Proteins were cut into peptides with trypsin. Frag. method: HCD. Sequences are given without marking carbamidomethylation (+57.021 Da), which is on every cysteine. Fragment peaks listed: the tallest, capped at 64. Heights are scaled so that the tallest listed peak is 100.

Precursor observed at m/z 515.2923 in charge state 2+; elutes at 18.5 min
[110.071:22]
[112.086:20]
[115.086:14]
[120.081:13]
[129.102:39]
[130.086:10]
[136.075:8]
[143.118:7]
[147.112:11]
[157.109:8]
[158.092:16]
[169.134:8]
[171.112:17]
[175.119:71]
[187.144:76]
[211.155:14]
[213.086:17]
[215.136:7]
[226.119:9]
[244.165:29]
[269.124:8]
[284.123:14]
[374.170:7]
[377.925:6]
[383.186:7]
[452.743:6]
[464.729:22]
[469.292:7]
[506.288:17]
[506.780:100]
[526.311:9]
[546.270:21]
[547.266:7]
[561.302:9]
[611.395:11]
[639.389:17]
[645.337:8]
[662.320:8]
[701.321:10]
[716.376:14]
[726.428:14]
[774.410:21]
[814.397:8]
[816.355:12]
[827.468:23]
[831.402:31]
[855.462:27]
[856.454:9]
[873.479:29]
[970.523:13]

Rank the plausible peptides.
RVNVGLSER
ID confidence: 99%

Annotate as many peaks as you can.
175.119 y1, 561.302 y5, 774.410 y7, 873.479 y8, 469.292 b4, 526.311 b5, 639.389 b6, 726.428 b7, 855.462 b8, 157.109 y1-H2O, 158.092 y1-NH3, 374.170 y3-NH3, 856.454 y8-NH3, 611.395 a6, 827.468 a8, 506.288 prec-H2O^2, 506.780 prec-NH3^2, 112.086 Imm-R-NH3